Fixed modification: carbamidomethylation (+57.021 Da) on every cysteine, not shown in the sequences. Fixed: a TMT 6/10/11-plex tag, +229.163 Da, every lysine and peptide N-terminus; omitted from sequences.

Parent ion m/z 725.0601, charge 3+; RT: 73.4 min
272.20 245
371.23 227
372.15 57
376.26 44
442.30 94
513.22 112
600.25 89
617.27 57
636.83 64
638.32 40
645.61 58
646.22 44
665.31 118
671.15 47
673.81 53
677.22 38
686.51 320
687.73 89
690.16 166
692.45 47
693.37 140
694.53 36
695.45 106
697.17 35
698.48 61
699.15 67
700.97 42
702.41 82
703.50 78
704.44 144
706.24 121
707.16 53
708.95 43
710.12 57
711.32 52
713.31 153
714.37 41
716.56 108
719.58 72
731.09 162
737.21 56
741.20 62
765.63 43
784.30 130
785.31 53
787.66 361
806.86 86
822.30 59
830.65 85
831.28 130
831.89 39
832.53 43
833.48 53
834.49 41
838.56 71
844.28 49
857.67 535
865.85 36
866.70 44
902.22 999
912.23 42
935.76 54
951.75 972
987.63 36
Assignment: QQLSDSVSDTVALSAAVPR 99%
PTMs: only the fixed ones | Monoisotopic mass: 2172.1589 Da | Bonds covered: 6 of 18 | From protein: Phosphofurin acidic cluster sorting protein 2 (Pacs2, Q3V3Q7) | Residues: 334-352 | Neutral mass: 2172.158 Da
Fragment assignments:
y2 272.20
y3 371.23
y5 513.22
y6 600.25
y7 713.31
b7 987.63
b12²⁺ 731.09
b14²⁺ 831.28
b16²⁺ 902.22
b17²⁺ 951.75
b15-H2O²⁺ 857.67
y4 or y9²⁺ 442.30
b4 or b11-H2O²⁺ 686.51
b11²⁺ or y7-H2O 695.45
y8 or b5-NH3 784.30
b13²⁺ or y16²⁺ 787.66
y3 M+1 372.15
y7 M+1 714.37

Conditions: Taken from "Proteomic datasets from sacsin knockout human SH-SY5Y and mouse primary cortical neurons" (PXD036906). Source species: Mus musculus. Enzymatic digestion was performed using trypsin. Fragmentation was done with CID. Expect fragment mass errors of up to 0.5 m/z.